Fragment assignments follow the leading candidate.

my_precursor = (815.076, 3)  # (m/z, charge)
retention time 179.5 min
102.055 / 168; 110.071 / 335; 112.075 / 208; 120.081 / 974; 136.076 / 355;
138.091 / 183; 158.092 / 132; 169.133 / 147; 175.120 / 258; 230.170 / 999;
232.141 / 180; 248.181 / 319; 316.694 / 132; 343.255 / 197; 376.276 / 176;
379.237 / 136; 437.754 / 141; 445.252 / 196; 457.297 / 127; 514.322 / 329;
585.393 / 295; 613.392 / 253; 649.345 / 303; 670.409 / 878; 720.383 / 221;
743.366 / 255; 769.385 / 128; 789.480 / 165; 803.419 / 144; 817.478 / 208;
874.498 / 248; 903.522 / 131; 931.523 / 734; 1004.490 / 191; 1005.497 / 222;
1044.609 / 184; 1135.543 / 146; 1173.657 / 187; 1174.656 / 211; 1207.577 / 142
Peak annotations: immonium E (102.055); immonium F (120.081); y1-NH3 (158.092); y1 (175.120); cleaved tag (230.170); y2 (232.141); b1 (343.255); y5 (445.252); b3 (457.297); b4 (514.322); a5 (585.393); b5 (613.392); y7 (649.345); b6 (670.409); y8 (720.383); a7 (789.480); b7 (817.478); b8 (874.498); a9 (903.522); b9 (931.523); b10 (1044.609); b11 (1173.657); b11 isotope (1174.656)
Proposed sequence: [TMT6plex]-IGGGVGFGGLEAM[Oxidation]NSMAGFGGVGR
Confidence in the match: 0.65
Close rivals: [TMT6plex]-IGGGVGFGGLEAMNSM[Oxidation]AGFGGVGR, 0.30
Positional isomers that this scan does not fully resolve.
Protein match: Myelin expression factor 2 (Myef2, Q8C854) | Location: 368-391 | Protein's organism: Mus musculus | Observed mass: 2442.206 Da

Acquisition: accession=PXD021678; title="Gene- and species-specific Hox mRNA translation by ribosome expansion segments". In terms of species, the sample is from Mus musculus. The sample: strain: C3H/10T1/2; material: cell lysate; extract: 4xS1m aptamer RNA pulldown, RNase A eluate. Proteins were cut into peptides with trypsin. Measured on LTQ Orbitrap Elite (HCD).